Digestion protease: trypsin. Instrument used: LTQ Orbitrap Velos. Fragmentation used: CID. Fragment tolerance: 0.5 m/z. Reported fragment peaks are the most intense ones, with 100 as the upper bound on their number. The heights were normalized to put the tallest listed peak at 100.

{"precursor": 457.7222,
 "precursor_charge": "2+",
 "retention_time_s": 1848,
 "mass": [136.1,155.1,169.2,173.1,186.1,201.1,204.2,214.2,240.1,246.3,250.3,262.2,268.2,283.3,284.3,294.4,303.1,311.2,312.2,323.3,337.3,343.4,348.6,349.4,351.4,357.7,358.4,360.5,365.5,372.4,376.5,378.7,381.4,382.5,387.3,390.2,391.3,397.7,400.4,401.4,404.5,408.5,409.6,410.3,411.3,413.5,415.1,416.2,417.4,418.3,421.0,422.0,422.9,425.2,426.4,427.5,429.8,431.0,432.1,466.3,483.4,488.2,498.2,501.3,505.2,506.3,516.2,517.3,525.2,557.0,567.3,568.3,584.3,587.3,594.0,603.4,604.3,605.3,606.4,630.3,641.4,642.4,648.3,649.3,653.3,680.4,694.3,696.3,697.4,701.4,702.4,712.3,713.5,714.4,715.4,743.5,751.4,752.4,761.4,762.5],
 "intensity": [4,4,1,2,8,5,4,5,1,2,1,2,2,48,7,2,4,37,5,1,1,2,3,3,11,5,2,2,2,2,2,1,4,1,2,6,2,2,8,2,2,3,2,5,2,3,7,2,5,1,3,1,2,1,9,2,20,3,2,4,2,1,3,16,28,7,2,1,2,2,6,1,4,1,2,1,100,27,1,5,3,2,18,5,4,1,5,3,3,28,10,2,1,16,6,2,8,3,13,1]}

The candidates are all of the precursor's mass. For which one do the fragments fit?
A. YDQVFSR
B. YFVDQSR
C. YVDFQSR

Choice B, YFVDQSR. Matched ions (b and y): 6 for A, 11 for B and 6 for C.

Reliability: 0.99
Peak identities:
262.2 → y2
390.2 → y3
505.2 → y4
604.3 → y5
751.4 → y6
311.2 → b2
410.3 → b3
525.2 → b4
653.3 → b5
283.3 → a2
391.3 → y3 M+1
411.3 → b3 M+1
506.3 → y4 M+1
605.3 → y5 M+1
752.4 → y6 M+1